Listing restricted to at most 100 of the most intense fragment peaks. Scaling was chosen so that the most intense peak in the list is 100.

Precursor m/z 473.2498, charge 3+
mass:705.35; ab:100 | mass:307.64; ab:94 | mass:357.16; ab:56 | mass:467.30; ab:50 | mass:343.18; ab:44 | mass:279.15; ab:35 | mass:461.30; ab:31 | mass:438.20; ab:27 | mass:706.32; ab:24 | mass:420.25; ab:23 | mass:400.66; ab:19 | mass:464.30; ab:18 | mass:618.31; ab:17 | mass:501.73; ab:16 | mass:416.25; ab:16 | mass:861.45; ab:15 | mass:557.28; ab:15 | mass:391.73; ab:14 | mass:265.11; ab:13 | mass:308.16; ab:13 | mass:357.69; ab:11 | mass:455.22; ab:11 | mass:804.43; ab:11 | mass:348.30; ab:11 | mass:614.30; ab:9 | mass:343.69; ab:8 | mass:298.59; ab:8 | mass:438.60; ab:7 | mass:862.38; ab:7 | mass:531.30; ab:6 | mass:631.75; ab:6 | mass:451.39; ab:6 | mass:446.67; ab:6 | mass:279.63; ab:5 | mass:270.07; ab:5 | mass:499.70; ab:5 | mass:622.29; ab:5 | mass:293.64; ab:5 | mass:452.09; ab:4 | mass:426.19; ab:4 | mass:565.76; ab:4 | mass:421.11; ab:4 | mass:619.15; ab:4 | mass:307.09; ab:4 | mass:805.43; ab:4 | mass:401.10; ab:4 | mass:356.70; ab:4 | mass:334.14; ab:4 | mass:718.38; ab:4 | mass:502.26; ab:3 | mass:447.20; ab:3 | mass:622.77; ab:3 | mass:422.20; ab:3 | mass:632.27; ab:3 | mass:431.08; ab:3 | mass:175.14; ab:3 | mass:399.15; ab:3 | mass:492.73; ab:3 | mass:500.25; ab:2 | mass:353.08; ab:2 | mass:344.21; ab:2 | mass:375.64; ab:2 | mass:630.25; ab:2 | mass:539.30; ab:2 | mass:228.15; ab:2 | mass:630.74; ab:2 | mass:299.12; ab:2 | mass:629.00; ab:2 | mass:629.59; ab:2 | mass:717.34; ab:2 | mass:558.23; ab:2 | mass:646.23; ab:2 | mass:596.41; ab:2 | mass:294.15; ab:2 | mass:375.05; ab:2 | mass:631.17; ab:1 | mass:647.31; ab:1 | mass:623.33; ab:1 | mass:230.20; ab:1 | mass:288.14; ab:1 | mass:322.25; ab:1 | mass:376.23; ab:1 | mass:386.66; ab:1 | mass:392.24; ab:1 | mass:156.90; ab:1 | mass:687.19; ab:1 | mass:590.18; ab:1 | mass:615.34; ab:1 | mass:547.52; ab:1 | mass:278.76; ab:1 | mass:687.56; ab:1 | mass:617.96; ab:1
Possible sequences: {"(+304.21)-DHGVSSDQLR": "very strong"}
PTMs: a TMTpro tag on the N-terminus
Formula: C52[13C]7H97N17[15N]2O21
Theoretical neutral mass: 1416.7282 Da
Error: -0.4 ppm
Bonds covered: 9 of 9
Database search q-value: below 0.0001
Protein's organism: Streptomyces formicae
Order taken from the database: none
Annotation: 175.14 (y1) | 416.25 (y3) | 531.30 (y4) | 618.31 (y5) | 705.35 (y6) | 804.43 (y7) | 861.45 (y8) | 420.25 (b1) | 557.28 (b2) | 279.15 (b2^2) | 614.30 (b3) | 307.64 (b3^2) | 357.16 (b4^2) | 400.66 (b5^2) | 501.73 (b7^2) | 565.76 (b8^2) | 622.29 (b9^2) | 391.73 (b5-H2O^2) | 467.30 (precursor-H2O^3) | 421.11 (b1 13C) | 558.23 (b2 13C) | 615.34 (b3 13C) | 619.15 (y5 13C) | 706.32 (y6 13C) | 805.43 (y7 13C) | 862.38 (y8 13C)

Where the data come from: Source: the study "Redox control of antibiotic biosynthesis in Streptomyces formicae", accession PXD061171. Species of origin: Streptomyces formicae. The sample: material: whole-cell biomass; medium: SFM agar; time: 5 days growth. For digestion, trypsin was used. The measurements used Orbitrap Eclipse as the mass spectrometer and CID for fragmentation. Fragment masses are of low resolution, good to about 0.5 m/z.